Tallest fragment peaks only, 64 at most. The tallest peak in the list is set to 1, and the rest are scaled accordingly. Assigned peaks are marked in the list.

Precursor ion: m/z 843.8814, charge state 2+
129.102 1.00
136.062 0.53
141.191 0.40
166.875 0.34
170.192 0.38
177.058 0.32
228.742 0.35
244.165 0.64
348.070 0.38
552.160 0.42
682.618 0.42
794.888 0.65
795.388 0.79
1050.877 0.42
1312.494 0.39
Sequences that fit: none found
Neutral mass: 1685.748 Da

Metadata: Material from Homo sapiens was analysed. Recorded for this sample: material: cultured cells (cell line). Mass spectrometer: Q Exactive HF.